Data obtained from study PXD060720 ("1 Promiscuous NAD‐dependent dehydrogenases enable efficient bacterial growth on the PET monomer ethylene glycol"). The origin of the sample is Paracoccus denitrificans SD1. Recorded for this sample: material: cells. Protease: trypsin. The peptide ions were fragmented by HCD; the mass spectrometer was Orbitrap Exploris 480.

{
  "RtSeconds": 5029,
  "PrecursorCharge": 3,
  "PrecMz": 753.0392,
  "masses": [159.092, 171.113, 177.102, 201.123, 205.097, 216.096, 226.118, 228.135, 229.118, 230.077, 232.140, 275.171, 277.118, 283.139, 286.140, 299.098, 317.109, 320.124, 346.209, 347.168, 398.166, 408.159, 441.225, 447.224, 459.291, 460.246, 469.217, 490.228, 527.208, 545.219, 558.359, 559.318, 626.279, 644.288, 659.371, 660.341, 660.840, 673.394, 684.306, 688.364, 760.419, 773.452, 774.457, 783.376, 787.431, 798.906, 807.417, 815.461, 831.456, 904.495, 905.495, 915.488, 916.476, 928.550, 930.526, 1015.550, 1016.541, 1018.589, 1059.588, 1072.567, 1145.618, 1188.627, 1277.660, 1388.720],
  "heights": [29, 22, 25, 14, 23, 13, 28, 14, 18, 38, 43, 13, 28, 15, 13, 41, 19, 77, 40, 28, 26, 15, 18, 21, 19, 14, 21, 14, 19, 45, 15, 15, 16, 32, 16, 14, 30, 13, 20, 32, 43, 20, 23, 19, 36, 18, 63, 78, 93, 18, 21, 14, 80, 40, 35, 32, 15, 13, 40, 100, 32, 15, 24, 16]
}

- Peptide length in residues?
  21 residues long.

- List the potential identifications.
  1. NDSVEVPQGWSQVASDVIAQK	almost certain, 99%

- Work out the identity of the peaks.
  275.171 y2 +QK; 346.209 y3 +A; 459.291 y4 +I; 558.359 y5 +V; 673.394 y6 +D; 760.419 y7 +S; 831.456 y8 +A; 930.526 y9 +V; 1145.618 y11 +SQ; 1388.720 y13 +GW; 807.417 y15++ +PQ; 230.077 b2 +ND; 317.109 b3 +S; 545.219 b5 +VE; 644.288 b6 +V; 798.906 y15-NH3++; 299.098 b3-H2O; 398.166 b4-H2O; 527.208 b5-H2O; 626.279 b6-H2O; 283.139 internal PQG; 469.217 internal PQGW; 684.306 internal PQGWSQ; 159.092 immonium W